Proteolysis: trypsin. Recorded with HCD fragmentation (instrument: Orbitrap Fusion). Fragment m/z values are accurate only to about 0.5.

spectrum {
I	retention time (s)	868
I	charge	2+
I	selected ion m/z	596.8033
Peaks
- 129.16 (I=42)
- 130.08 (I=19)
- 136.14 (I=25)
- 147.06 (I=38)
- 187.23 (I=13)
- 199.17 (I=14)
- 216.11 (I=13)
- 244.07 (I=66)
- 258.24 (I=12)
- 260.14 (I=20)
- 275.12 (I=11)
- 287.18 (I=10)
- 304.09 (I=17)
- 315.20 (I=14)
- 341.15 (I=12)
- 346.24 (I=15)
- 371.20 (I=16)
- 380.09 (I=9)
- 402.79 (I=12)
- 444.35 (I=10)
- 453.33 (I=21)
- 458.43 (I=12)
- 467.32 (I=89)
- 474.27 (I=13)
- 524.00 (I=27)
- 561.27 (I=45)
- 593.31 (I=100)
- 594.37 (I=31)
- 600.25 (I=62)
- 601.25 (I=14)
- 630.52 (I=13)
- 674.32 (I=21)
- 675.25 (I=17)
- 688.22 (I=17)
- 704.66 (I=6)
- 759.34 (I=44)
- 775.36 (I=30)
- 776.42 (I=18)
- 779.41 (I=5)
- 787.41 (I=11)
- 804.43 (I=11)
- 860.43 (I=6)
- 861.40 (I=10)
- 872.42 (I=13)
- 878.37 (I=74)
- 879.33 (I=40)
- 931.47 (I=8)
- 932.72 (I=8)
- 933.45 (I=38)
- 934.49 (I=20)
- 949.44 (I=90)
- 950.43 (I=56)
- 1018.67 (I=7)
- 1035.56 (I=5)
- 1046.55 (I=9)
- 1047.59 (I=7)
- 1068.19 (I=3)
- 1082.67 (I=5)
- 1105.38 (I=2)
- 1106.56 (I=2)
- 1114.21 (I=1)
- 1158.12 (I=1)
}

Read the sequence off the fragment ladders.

The 2+ precursor at m/z 596.8033 corresponds to a neutral mass of 1191.592 Da.

y-ion ladder, read starting at the C-terminus, from H2O plus a proton (19.018):
y1 147.06: +128.04 = K/Q
y2 275.12: +128.06 = K/Q
y3 346.24: +71.12 = A
y4 474.27: +128.03 = K/Q
y5 561.27: +87.00 = S
y6 674.32: +113.05 = L/I
y7 775.36: +101.04 = T
y8 878.37: +103.01 = C
y9 949.44: +71.07 = A
Difference between MH+ and the last y ion: 243.16 = possibly D + K/Q, or E + N, or G + W, or R + S

b ladder, starting at 1.007 for a proton, read from the N-terminus:
b? 244.07: +243.06 = possibly D + K/Q, or E + N, or G + W, or R + S
b? 315.20: +71.13 = A
b? 1046.55: +731.35 = a stretch of undetermined residues
The gap from the last b ion to the whole peptide (MH+, less water) is 128.04, which corresponds to K/Q

So far the sequence reads [gap 243.06]ACTLS(K/Q)A(K/Q)(K/Q), with masses in place of the unread parts. Leu and Ile weigh the same, so both are written L.

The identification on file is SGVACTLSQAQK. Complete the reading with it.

243.06 Da is SGV, whose residues add up to 243.122.
Whole peptide: calculated 1191.592 Da, measured 1191.592.

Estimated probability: 99%
Assigned peaks: 949.44 = y9, 878.37 = y8, 244.07 = b3, 950.43 = y9 M+1, 561.27 = y5, 879.33 = y8 M+1, 147.06 = y1, 775.36 = y7, 674.32 = y6, 776.42 = y7 M+1, 346.24 = y3, 315.20 = b4, 474.27 = y4, 216.11 = a3, 275.12 = y2, 861.40 = y8-NH3, 287.18 = a4, 1046.55 = b11, 931.47 = y9-H2O, 1047.59 = b11 M+1, 860.43 = y8-H2O